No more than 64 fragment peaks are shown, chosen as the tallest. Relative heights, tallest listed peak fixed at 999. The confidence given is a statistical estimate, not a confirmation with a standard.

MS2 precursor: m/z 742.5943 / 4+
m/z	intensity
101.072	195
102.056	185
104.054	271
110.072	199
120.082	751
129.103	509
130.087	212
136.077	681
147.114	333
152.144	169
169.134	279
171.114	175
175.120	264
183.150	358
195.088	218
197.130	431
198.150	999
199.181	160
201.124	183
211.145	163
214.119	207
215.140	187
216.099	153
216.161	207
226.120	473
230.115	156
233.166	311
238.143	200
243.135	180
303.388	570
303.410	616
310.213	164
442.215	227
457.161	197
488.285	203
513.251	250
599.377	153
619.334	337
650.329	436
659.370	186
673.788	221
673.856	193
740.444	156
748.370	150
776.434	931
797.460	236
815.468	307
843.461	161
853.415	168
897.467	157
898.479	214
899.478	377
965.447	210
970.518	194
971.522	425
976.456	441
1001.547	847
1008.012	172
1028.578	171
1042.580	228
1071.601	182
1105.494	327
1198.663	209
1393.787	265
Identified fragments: y1 at 147.114, y4 at 488.285, y6 at 748.370, y8 at 976.456, y9 at 1105.494, b2 at 195.088, b6 at 650.329, b9 at 965.447, y1-H2O at 129.103, y1-NH3 at 130.087, int GAT at 230.115, imm. E at 102.056, imm. M at 104.054, imm. H at 110.072, imm. F at 120.082, imm. Y at 136.077
ID: GHLDNISNNMFIGATNYENNEMNNIK [90%]
Modified residues: none | Molecular formula: C124H191N37O44S2 | Theoretical neutral mass: 2966.3287 Da | Precursor mass error: +6.5 ppm | Share of listed intensity explained: 28% | Bonds covered: 8 of 25 | Taxon: Drosophila melanogaster

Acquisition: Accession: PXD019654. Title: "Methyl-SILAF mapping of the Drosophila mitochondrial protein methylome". The sample material stems from Drosophila melanogaster. Proteolysis: trypsin. Fragmentation mode: HCD.